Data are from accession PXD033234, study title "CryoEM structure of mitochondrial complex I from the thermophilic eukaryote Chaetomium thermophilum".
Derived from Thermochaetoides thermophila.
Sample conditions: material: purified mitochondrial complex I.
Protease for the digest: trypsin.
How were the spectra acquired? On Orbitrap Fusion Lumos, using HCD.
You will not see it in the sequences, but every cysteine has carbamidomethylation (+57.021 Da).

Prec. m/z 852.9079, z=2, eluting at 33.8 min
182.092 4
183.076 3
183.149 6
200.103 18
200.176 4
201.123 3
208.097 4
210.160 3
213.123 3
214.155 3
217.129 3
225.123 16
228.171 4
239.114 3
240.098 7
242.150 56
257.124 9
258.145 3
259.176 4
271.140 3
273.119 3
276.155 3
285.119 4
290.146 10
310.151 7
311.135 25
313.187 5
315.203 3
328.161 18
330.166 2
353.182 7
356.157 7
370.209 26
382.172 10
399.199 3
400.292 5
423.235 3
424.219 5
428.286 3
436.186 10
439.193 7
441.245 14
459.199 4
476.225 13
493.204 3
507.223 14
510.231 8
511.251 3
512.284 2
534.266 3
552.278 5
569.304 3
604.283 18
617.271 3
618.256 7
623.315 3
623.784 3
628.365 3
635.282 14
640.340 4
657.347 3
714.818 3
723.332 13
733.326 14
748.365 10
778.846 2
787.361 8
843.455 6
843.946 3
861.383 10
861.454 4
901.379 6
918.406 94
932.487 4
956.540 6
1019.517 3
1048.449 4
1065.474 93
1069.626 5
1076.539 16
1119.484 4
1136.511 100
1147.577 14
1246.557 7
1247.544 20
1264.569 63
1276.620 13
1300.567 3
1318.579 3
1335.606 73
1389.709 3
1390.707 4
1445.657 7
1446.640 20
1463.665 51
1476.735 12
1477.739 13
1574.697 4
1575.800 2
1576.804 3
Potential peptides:
1) LQQAQAFGQEQWDR - 99%
Calculated monoisotopic mass: 1703.8016 Da
Share of listed intensity explained: 71%
Protein match: Uncharacterized protein (CTHT_0040070, G0S8R5)
Species: Chaetomium thermophilum
Observed mass: 1703.801 Da
Residues the ladder does not order: L1-Q2, D13-R14
Labelled peaks: 200.103 = QA internal | 214.155 = a2 | 225.123 = b2-NH3 | 242.150 = b2 | 257.124 = QQ internal | 271.140 = AQA internal | 273.119 = y2-NH3 | 290.146 = y2 | 328.161 = QQA internal | 353.182 = b3-NH3 | 370.209 = b3 | 399.199 = QAQA internal | 423.235 = b4-H2O | 424.219 = b4-NH3 | 441.245 = b4 | 459.199 = y3-NH3 | 476.225 = y3 | 552.278 = b5-NH3 | 569.304 = b5 | 604.283 = y4 | 623.315 = b6-NH3 | 623.784 = y10-H2O++ | 640.340 = b6 | 723.332 = y12-H2O++ | 733.326 = y5 | 787.361 = y13-H2O++ | 861.383 = y6 | 901.379 = y7-NH3 | 918.406 = y7 | 1048.449 = y8-NH3 | 1065.474 = y8 | 1119.484 = y9-NH3 | 1136.511 = y9 | 1246.557 = y10-H2O | 1247.544 = y10-NH3 | 1264.569 = y10 | 1318.579 = y11-NH3 | 1335.606 = y11 | 1445.657 = y12-H2O | 1446.640 = y12-NH3 | 1463.665 = y12 | 1574.697 = y13-NH3
Probably mixed in: KVSIEAGSALIQACEK/2 at m/z 852.45, with 228.171 = b2 | 276.155 = y2 | 315.203 = b3 | 428.286 = b4 | 436.186 = y3 | 507.223 = y4 | 628.365 = b6 | 635.282 = y5 | 748.365 = y6 | 843.455 = b9 | 861.454 = y7 | 932.487 = y8 | 956.540 = b10 | 1019.517 = y9 | 1069.626 = b11 | 1076.539 = y10 | 1147.577 = y11 | 1276.620 = y12 | 1389.709 = y13 | 1476.735 = y14 | 1575.800 = y15